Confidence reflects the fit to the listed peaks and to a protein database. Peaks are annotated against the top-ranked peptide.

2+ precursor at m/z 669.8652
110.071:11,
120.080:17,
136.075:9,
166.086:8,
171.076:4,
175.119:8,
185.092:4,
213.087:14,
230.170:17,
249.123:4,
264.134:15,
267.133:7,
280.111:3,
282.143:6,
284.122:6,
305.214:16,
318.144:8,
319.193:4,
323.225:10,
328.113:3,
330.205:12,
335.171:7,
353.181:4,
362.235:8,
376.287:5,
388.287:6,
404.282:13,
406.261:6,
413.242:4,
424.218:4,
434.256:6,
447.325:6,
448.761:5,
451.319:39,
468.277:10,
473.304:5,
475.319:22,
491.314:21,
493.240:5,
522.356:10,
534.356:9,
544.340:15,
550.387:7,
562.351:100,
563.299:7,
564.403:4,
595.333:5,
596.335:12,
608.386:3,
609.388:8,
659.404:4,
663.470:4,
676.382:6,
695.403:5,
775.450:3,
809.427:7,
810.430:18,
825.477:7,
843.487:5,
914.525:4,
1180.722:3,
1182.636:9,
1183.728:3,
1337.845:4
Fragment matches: 166.086 is y1+ +F, 267.133 is y2+ +T, 404.282 is b1+ +[TMTpro]-V, 491.314 is b2+ +S, 562.351 is b3+ +A, 659.404 is b4+ +P, 843.487 is b6+ +PS, 914.525 is b7+ +A, 249.123 is y2-H2O+, 473.304 is b2-H2O+, 544.340 is b3-H2O+, 825.477 is b6-H2O+, 376.287 is a1+, 534.356 is a3+, 264.134 is int. PPS-H2O, 282.143 is int. PPS, 353.181 is int. SAPP, 424.218 is int. PPSAA, 120.080 is Imm-F, 305.214 is cleaved tag
Ranking:
- [TMTpro]-VSAPPSAASTF, 99%
PTMs: a TMTpro tag on the N-terminus
Chemical formula: C54[13C]7H96N12[15N]2O19
Monoisotopic mass: 1337.7152 Da
Matched intensity: 43%
Bond coverage: 8 of 10
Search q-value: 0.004
Precursor neutral mass: 1337.716 Da
Termini: one end was not made by the enzyme

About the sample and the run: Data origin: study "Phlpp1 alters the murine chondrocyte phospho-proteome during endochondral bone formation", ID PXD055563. The sample is from Mus musculus. Protein cleavage by trypsin. Mass spectrometer used: Orbitrap Fusion Lumos.